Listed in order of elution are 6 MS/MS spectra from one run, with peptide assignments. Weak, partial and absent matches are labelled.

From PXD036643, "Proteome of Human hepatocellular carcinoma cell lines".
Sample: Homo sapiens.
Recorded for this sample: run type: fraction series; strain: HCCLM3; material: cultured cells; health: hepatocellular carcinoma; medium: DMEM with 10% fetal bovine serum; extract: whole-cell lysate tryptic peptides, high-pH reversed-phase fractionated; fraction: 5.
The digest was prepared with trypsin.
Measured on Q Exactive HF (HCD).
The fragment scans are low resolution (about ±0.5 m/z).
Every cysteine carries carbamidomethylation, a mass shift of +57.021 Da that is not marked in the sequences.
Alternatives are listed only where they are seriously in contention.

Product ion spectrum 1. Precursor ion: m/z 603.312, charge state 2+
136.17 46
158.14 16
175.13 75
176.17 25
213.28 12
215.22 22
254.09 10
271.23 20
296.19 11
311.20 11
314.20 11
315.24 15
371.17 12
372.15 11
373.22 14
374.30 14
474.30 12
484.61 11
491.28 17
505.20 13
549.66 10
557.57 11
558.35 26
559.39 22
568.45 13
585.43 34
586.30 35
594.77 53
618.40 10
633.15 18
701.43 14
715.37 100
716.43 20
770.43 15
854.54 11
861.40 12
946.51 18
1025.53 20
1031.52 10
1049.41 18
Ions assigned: y(1) +R at 175.13 | y(4) +CIG at 505.20 | y(5) +L at 618.40 | y(6) +P at 715.37 | b(4) at 491.28 | b(6) +PL at 701.43 | b(7) +C at 861.40 | b(9) +IG at 1031.52 | y(1)-NH3 at 158.14 | y(2)-NH3 at 215.22 | y(9)-NH3 at 1025.53 | b(4)-NH3 at 474.30 | a(8) at 946.51 | y(6) isotope at 716.43
Candidate sequences:
#1 YGNRPLCIGR (firm, 99%)
Bond coverage: 5 of 9

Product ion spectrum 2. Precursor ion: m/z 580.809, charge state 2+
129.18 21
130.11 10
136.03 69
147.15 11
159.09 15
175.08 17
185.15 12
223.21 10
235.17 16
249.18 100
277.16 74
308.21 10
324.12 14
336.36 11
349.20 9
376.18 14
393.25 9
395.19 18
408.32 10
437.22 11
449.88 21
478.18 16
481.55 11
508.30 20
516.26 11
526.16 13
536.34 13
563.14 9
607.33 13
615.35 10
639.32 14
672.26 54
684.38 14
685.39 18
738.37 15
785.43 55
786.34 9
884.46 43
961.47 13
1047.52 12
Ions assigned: y(1) +K at 147.15 | y(3) +AM at 349.20 | y(4) +E at 478.18 | y(5) +H at 615.35 | y(5)++ at 308.21 | y(6) +G at 672.26 | y(7) +L at 785.43 | y(7)++ at 393.25 | y(8) +V at 884.46 | y(9) +Y at 1047.52 | b(2) +LY at 277.16 | b(3) +V at 376.18 | y(1)-H2O at 129.18 | a(2) at 249.18 | Imm-Y at 136.03 | y(7) isotope at 786.34
Candidate sequences:
#1 LYVLGHEAMK (firm, 99%)
Bond coverage: 8 of 9

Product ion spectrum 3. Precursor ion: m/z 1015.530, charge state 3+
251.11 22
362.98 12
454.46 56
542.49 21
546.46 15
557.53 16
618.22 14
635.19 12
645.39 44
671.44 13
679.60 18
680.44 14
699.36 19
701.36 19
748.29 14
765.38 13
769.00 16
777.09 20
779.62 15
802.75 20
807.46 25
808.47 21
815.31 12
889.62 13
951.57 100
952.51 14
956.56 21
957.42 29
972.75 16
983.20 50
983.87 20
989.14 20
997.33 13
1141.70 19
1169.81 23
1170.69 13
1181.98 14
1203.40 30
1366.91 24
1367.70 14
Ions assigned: y(5) at 557.53 | y(8)++ +PPR at 454.46 | y(10)++ +PS at 546.46 | y(12)++ +PT at 645.39 | b(6) at 542.49 | b(9) +PPA at 807.46 | b(13) at 1169.81 | y(15)-H3PO4++ at 777.09 | y(24)-H3PO4++ at 1203.40 | a(9) at 779.62 | a(13) at 1141.70 | y(8)-H2O or y(17)-H3PO4++ at 889.62 | prec-H3PO4+++ at 983.20 | b(13) isotope at 1170.69
Candidate sequences:
#1 AATAARPPAPPPAPQPPS[Phospho]PTPSPPRPTLAR (fair, 80%)
#2 AATAARPPAPPPAPQPPSPT[Phospho]PSPPRPTLAR (speculative, 5%)

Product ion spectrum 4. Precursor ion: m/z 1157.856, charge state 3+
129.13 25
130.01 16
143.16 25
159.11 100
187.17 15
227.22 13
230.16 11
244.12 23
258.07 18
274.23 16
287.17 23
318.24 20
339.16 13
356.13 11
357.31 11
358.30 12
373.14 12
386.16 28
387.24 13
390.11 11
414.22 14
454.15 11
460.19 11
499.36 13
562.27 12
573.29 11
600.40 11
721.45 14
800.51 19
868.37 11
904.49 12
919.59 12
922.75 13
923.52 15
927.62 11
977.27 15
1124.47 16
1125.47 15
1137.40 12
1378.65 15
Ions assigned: y(3) +GNK at 318.24 | y(5) +EN[Deamidated] at 562.27 | y(9) at 1124.47 | y(15)++ at 922.75 | b(4) at 414.22 | y(1)-H2O at 129.13 | y(2)-NH3 at 244.12 | a(2) at 143.16 | a(4) at 386.16 | b(3)-H2O or y(6)++ at 339.16 | y(8) or y(25)+++ at 977.27 | Imm-W at 159.11
Candidate sequences:
#1 AVWGESGELVCTKPIPCQPTHFWNDEN[Deamidated]GNK (good, 85%)
Bond coverage: 5 of 29

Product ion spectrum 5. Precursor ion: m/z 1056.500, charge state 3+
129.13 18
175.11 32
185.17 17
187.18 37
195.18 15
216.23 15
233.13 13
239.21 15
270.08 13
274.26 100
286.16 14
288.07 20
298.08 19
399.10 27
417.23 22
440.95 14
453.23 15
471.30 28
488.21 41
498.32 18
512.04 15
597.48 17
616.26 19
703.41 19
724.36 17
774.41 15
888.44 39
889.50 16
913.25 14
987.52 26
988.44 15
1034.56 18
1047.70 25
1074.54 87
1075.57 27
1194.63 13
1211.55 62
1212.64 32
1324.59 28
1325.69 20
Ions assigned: y(1) +R at 175.11 | y(4) +PSE at 488.21 | y(5) +K at 616.26 | y(6) +S at 703.41 | y(7) +A at 774.41 | y(8) +N at 888.44 | y(9) +V at 987.52 | y(10) +S at 1074.54 | y(11) +H at 1211.55 | y(12) +L at 1324.59 | b(3) +ETG at 288.07 | b(4) +E at 417.23 | y(2)-H2O at 286.16 | y(4)-NH3 at 471.30 | y(11)-NH3 at 1194.63 | b(3)-H2O at 270.08 | b(4)-H2O at 399.10 | y(8) isotope at 889.50 | y(9) isotope at 988.44 | y(10) isotope at 1075.57 | y(11) isotope at 1212.64 | y(12) isotope at 1325.69
Candidate sequences:
#1 ETGEVVDCHLSDMLQQLHSVNASKPSER selected as M+1 (firm, 98%)
Bond coverage: 12 of 27

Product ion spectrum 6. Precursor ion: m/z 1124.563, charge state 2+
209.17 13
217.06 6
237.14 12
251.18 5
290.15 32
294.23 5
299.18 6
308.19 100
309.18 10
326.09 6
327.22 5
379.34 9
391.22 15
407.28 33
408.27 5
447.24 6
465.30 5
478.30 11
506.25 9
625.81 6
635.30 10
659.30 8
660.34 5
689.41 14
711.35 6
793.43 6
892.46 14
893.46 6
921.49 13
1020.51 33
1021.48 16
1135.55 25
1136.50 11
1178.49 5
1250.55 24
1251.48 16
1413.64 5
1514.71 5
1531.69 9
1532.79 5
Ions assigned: y(2) +FK at 294.23 | y(3) +P at 391.22 | y(4) +S at 478.30 | y(6) +PN at 689.41 | y(10) at 1135.55 | y(12) +YD at 1413.64 | y(13) +T at 1514.71 | y(16)++ +VEV at 921.49 | b(3) +GLH at 308.19 | b(4) +V at 407.28 | b(5) +V at 506.25 | b(6) +E at 635.30 | b(3)-H2O at 290.15 | a(4) at 379.34 | a(14) at 1531.69 | y(11) or b(11) at 1250.55 | b(4) isotope at 408.27 | y(10) isotope at 1136.50
Candidate sequences:
#1 GLHVVEVTYDDVPIPNSPFK plus a sodium ion in place of a proton (+21.982 Da), site not determined (good, 90%)